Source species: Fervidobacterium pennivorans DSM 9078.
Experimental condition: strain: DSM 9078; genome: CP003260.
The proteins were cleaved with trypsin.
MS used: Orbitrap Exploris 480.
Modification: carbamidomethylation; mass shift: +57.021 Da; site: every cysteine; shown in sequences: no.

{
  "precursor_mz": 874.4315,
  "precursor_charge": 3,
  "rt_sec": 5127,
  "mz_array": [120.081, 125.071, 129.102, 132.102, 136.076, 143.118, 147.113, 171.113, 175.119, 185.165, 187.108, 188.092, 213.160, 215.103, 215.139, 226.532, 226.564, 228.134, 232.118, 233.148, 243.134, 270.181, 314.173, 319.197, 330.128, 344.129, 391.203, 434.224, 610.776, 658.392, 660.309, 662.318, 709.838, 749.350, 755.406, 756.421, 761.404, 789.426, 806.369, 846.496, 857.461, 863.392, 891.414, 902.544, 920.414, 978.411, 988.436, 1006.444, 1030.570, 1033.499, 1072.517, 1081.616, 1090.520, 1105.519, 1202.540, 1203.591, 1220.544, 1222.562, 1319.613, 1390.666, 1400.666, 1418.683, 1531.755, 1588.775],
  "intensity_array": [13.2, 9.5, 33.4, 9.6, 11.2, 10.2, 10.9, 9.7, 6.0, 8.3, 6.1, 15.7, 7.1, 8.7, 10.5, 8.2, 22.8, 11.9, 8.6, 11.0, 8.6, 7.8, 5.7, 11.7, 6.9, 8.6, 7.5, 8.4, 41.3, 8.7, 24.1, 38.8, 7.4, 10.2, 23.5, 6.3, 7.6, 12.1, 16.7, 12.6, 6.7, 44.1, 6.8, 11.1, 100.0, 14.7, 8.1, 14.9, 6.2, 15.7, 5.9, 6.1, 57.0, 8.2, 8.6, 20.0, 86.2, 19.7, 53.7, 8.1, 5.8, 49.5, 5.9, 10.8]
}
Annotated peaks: y1 147.11, y3 319.20, y4 434.22, y6 662.32, y7 749.35, y8 806.37, y9 863.39, y10 920.41, y11 1033.50, y12 1090.52, y13 1203.59, b2 243.13, b7 891.41, b8 1006.44, b9 1105.52, b10 1220.54, b10^2+ 610.78, b11 1319.61, b11^2+ 660.31, b12 1418.68, b12^2+ 709.84, b13 1531.76, b14 1588.78, y1-18 129.10, y12-18 1072.52, b8-18 988.44, b10-18 1202.54, b12-18 1400.67, a2 215.14, IG-28 internal 143.12, IG internal 171.11, VI-28 internal 185.17, DV-28 internal 187.11, VI internal 213.16, DV internal 215.10, GLG internal 228.13, VIG internal 270.18, VDV internal 314.17, DVD internal 330.13, PMD internal 344.13, Imm-F 120.08
Proposed sequence: EISERFEDVDVVIGLGGGSPMDTAK
Estimated probability: 99%
Modifications: none | Calculated monoisotopic mass: 2620.2690 Da | Mass error: +1.4 ppm | Explained intensity: 77% | Bonds covered: 17 of 24 | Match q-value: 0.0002 | Taxon: Fervidobacterium pennivorans | Residues whose order the peaks leave open: E1-I2, S3-E7, P20-M21, T23-A24